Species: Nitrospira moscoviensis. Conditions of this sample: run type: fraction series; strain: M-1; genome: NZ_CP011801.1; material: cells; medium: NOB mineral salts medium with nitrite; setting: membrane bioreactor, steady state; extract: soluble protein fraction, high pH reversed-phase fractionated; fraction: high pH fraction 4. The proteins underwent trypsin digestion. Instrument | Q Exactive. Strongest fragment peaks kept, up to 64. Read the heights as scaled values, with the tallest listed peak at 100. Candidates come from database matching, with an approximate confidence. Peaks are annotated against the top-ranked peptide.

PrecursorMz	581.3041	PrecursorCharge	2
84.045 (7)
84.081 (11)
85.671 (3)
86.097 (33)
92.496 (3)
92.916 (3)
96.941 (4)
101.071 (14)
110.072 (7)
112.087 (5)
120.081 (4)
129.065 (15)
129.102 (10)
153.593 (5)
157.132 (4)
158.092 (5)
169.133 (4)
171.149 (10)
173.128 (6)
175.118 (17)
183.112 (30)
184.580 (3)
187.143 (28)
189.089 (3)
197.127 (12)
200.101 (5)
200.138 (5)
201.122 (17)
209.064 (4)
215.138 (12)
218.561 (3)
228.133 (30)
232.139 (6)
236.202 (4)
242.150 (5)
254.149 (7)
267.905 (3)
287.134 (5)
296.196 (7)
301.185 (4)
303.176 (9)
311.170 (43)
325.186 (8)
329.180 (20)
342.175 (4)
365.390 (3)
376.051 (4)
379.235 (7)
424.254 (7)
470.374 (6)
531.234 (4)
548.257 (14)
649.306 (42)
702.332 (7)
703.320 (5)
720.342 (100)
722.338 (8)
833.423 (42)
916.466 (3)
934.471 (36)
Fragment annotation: [(175.118, "y(1)+"), (232.139, "y(2)+"), (303.176, "y(3)+"), (548.257, "y(5)+"), (649.306, "y(6)+"), (720.342, "y(7)+"), (833.423, "y(8)+"), (934.471, "y(9)+"), (129.065, "b(2)+"), (228.133, "b(3)+"), (329.180, "b(4)+"), (158.092, "y(1)-NH3+"), (531.234, "y(5)-NH3+"), (702.332, "y(7)-H2O+"), (703.320, "y(7)-NH3+"), (916.466, "y(9)-H2O+"), (311.170, "b(4)-H2O+"), (424.254, "b(5)-H2O+"), (101.071, "a(2)+"), (200.138, "a(3)+"), (301.185, "a(4)+"), (173.128, "int VT-CO"), (183.112, "int VT-H2O"), (187.143, "int TI-CO"), (197.127, "int TI-H2O"), (201.122, "int VT"), (215.138, "int TI"), (287.134, "int ATN"), (86.097, "imm(L/I)"), (112.087, "imm(R-NH3)")]
Candidate sequences:
  GAVTIATNMAGR (99%)
Modified residues: none
Chemical formula: C47H84N16O16S
Calculated mass: 1160.5972 Da
Precursor error: -3.0 ppm
Share of listed intensity explained: 78%
Cleavages seen: 9 of 11
Order taken from the database: G1-A2, N8-M9